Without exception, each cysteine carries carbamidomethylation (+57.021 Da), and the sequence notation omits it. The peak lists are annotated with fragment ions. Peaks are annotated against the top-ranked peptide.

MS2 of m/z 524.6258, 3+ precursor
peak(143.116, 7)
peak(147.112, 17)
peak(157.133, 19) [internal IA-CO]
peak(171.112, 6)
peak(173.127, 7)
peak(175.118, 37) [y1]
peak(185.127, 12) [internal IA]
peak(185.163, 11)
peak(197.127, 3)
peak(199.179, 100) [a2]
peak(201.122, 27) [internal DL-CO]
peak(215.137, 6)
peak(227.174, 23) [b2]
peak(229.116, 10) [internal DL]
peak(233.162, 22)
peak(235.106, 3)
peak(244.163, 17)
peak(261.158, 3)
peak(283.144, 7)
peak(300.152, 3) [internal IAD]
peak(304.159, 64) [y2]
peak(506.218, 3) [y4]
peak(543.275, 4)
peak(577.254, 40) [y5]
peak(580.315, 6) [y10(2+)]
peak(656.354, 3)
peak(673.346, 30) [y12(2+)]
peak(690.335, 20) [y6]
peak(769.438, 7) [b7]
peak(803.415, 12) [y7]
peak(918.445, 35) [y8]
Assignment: LIADLKDILASDER [very strong]
Molecular formula: C68H118N18O24
Mass error: -0.7 ppm
Intensity explained: 79%
Cleavages seen: 9 of 13
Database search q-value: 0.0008
Precursor neutral mass: 1570.856 Da
Residues the ladder does not order: A3-D4, L5-K6, S11-D12

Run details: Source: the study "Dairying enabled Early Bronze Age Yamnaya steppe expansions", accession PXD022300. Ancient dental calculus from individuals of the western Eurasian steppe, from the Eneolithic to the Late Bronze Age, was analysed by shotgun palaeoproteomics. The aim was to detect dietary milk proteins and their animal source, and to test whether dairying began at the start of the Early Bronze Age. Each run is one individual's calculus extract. Recorded for this sample: organism: Homo sapiens; material: dental calculus (ancient). The proteins underwent trypsin digestion. Instrument | Q Exactive HF.